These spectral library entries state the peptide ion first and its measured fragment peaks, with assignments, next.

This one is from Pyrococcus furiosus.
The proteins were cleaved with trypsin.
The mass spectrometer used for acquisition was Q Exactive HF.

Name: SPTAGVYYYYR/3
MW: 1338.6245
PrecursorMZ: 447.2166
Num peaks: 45
110.072 12
112.088 19 imm. R-NH3
115.087 11
116.071 13
119.050 70
120.081 35
129.103 32
136.076 999 imm. Y
149.025 85
157.097 20 a2
158.093 36 y1-NH3
167.045 22
171.114 15
173.093 10 internal TA
175.119 145 y1
181.098 28
185.092 12 b2
206.093 26
209.974 15
230.114 12 internal TAG
252.134 12 internal PTA-H2O
268.128 11 b3-H2O
270.143 10 internal PTA
286.141 10 b3
299.139 94
315.165 12
321.156 64 y2-NH3
322.189 16
327.145 39
338.183 94 y2
359.030 26
361.027 86
396.189 35 b5-H2O
411.224 10
414.198 56 b5
425.217 63
426.237 10 internal PTAGV
484.220 21 y3-NH3
485.275 43 a6
495.254 36 b6-H2O
501.246 192 y3
513.266 43 b6
647.285 11 y4-NH3
664.310 142 y4
827.374 23 y5
Confidence in the match: 99%

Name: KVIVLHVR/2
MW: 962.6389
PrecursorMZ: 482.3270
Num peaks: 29
120.081 47
129.102 999
136.276 45
144.102 331
171.112 49
175.118 286 y1
183.149 166
184.303 50
206.682 755
252.774 43
274.187 93 y2
303.579 65
351.202 67
358.652 56
359.148 50
367.658 287
387.270 280
411.249 60 y3
502.298 200
524.328 265 y4
559.320 977
623.396 257 y5
672.406 100
673.401 51
736.483 608 y6
737.474 165
835.547 181 y7
836.540 70
857.928 51
Confidence in the match: 99%

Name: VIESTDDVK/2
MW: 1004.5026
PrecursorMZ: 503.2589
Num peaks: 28
129.102 59 y1-H2O
147.113 82 y1
149.045 57
164.531 34
167.056 251
185.165 765 a2
205.721 999
206.774 228
213.160 142 b2
215.140 45
227.084 35
246.182 221 y2
281.423 36
285.845 33
299.061 438
303.535 115
332.106 71 internal TDD
344.976 76
359.029 85
361.206 42 y3
415.035 64
419.143 63 internal STDD
476.228 46 y4
611.237 38
664.320 78 y6
775.345 64 y7-H2O
793.357 302 y7
931.004 40
Confidence in the match: 99%

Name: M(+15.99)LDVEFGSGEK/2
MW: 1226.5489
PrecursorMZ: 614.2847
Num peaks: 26
110.071 115
116.741 83
129.103 182 y1-H2O
147.112 206 y1
169.134 783
178.053 199
197.129 110 b2-CH4SO
206.589 440
210.026 782
233.132 999 a2
244.703 83
261.127 369 b2
303.534 289
312.157 128 b3-CH4SO
333.177 100 y3
376.153 332 b3
420.213 110 y4
477.234 386 y5
479.202 355
524.253 191
545.757 141
624.303 591 y6
753.340 377 y7
852.419 192 y8
967.431 359 y9
1123.683 121
Confidence in the match: 99%